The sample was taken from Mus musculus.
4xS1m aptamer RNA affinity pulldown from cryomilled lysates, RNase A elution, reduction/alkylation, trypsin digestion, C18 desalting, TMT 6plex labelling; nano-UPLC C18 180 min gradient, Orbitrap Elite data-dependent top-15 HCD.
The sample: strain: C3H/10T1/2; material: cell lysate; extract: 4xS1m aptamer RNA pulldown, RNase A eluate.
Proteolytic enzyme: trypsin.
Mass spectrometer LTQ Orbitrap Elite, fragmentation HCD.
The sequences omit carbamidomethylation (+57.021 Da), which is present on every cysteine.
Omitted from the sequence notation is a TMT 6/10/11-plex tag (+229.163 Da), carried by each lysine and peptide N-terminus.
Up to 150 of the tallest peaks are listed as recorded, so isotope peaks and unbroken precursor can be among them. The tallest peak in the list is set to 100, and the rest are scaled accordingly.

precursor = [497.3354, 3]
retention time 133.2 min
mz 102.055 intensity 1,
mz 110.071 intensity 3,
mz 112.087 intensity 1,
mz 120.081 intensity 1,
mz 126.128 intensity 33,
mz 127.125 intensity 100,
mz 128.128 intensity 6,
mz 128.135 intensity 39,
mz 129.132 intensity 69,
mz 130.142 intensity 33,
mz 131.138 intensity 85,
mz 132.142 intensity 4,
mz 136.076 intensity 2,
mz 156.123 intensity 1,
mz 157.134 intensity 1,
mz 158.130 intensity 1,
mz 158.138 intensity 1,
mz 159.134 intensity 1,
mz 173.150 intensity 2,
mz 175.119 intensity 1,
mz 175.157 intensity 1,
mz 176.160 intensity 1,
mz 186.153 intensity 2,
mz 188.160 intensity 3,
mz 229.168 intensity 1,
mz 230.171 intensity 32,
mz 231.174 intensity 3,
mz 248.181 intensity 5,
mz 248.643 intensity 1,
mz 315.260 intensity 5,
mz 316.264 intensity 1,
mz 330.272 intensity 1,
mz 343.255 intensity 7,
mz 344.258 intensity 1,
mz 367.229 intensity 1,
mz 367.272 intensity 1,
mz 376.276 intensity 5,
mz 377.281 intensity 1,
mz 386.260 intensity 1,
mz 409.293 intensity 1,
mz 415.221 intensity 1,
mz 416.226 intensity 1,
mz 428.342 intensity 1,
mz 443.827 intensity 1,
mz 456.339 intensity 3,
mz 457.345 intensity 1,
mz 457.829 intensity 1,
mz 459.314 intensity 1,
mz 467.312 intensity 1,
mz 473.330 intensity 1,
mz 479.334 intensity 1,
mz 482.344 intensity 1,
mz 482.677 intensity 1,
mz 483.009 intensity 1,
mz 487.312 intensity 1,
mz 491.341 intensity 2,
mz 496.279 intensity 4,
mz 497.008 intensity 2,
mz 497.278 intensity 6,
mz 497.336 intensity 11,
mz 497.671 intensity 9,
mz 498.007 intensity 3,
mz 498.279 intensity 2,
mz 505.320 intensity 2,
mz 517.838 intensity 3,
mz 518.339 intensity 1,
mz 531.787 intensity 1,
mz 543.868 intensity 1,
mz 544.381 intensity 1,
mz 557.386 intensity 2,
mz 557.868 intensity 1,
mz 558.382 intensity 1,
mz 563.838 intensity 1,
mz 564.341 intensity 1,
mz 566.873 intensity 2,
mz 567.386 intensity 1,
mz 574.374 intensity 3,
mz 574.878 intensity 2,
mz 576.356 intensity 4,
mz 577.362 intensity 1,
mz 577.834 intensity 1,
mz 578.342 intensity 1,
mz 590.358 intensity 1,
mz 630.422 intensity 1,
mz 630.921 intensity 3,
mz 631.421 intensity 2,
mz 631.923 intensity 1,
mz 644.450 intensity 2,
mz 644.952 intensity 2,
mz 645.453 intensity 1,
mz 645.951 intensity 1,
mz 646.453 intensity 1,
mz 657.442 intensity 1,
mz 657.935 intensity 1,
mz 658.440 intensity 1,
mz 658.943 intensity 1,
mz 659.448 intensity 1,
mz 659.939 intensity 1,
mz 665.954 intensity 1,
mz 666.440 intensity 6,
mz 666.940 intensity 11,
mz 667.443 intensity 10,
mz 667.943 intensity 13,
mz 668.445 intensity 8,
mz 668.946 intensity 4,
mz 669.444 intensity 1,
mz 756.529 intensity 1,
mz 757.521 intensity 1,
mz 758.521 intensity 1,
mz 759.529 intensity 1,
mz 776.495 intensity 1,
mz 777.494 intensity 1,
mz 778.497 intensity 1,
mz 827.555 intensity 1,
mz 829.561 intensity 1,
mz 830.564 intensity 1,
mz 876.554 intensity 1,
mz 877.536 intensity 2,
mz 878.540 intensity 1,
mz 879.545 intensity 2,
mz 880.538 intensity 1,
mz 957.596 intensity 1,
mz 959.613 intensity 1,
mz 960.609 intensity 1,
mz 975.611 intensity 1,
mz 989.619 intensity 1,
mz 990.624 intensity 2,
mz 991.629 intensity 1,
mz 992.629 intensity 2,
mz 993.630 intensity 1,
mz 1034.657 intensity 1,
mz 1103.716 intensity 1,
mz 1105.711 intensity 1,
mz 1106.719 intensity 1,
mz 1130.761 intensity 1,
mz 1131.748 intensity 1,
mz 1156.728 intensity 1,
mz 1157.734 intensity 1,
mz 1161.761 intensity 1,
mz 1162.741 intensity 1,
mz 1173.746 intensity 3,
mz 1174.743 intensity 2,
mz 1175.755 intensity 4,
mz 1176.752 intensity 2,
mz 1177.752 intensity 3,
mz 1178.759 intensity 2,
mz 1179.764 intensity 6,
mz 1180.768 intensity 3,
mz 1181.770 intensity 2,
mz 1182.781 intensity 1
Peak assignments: 376.276 (y1) | 505.320 (y2) | 576.356 (y3) | 467.312 (y4++) | 1034.657 (y5) | 517.838 (y5++) | 574.374 (y6++) | 343.255 (b1) | 456.339 (b2) | 557.386 (b3) | 457.829 (b4++) | 557.868 (b6++) | 487.312 (y2-H2O) | 315.260 (a1) | 428.342 (a2) | 497.336 (parent+++) | 102.055 (Imm-E) | 230.171 (cleaved tag) | 126.128 (reporter ion) | 127.125 (reporter ion) | 128.128 (reporter ion) | 128.135 (reporter ion) | 129.132 (reporter ion) | 130.142 (reporter ion) | 131.138 (reporter ion) | 132.142 (reporter ion iso1) | 231.174 (cleaved tag iso1) | 316.264 (a1 iso1) | 344.258 (b1 iso1) | 377.281 (y1 iso1) | 457.345 (b2 iso1) | 497.671 (parent+++ iso1) | 498.007 (parent+++ iso2) | 518.339 (y5++ iso1) | 574.878 (y6++ iso1) | 577.362 (y3 iso1)
Best match: LITKAEK 99%
Formula: C60[13C]12H127N12[15N]3O17
Calculated monoisotopic mass: 1488.9848 Da
Bond coverage: 6 of 6
Organism: Mus musculus
Precursor neutral mass: 1488.984 Da